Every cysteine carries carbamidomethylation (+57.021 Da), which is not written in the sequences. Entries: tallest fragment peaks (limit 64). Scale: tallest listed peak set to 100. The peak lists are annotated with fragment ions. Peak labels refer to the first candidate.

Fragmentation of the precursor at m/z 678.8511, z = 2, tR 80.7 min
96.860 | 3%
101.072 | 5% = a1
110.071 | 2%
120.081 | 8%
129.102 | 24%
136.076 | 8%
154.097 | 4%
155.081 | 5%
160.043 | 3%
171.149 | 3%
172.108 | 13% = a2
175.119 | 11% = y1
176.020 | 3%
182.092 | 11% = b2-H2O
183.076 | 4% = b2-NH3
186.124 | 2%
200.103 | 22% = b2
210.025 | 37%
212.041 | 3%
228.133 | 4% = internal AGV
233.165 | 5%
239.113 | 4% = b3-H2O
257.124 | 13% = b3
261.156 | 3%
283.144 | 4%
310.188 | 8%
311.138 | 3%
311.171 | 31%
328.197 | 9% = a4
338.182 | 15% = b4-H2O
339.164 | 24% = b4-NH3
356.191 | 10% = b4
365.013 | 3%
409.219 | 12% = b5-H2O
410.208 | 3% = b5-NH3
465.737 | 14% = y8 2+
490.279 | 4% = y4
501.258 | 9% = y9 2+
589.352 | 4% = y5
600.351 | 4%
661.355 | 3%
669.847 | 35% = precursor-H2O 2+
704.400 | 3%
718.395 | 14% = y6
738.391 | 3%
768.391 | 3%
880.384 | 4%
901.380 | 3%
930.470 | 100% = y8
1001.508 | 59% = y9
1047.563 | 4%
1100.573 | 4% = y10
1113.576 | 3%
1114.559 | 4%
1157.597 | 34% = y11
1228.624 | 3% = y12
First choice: QAGVAPDEVMLAR
Est. probability: 0.99
PTMs: none
Formula: C57H97N17O19S
Error: +0.7 ppm
Cleavages seen: 9 of 12
From protein: OmpA-like domain-containing protein (PA0078, Q9I754)
Taxon: Pseudomonas aeruginosa
Measured neutral mass: 1355.688 Da
Residues whose order the peaks leave open: P6-D7, M10-A12

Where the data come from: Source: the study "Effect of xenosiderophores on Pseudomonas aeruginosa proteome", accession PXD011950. Taxonomy: Pseudomonas aeruginosa PAO1. The peptides result from digestion with trypsin. Measurements were performed with Q Exactive as the instrument.